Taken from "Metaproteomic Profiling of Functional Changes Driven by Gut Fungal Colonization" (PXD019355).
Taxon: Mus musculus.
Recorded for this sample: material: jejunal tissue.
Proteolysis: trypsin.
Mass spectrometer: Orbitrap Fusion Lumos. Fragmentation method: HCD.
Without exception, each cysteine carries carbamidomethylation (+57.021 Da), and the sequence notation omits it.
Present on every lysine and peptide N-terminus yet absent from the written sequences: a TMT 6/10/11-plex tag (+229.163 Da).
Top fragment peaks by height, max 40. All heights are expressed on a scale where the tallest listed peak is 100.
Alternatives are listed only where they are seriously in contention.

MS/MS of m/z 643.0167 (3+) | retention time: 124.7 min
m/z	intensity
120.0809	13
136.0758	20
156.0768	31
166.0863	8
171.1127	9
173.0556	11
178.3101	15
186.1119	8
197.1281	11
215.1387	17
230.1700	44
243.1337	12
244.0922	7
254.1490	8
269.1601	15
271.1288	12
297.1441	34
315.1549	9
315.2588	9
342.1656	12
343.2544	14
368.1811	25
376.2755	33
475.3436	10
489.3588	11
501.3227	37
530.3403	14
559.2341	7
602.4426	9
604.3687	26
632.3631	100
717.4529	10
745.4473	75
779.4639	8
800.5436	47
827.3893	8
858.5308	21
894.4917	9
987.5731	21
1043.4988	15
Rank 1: ITGMLLEIDNSELLH
Assignment confidence: secure
Close rivals: none found
Formula: C82[13C]4H144N19[15N]O27S
Calculated mass: 1926.0335 Da
Precursor error: -2.7 ppm
Specificity: one end was not made by the enzyme
Order taken from the database: T2-G3, D9-L13
Peak annotations:
156.0768  y1
215.1387  internal-LE-28
230.1700  cleaved tag
243.1337  internal-LE
269.1601  y2
315.2588  a1
343.2544  b1
501.3227  b3
604.3687  a4
632.3631  b4
717.4529  a5
745.4473  b5
827.3893  y7
858.5308  b6
987.5731  b7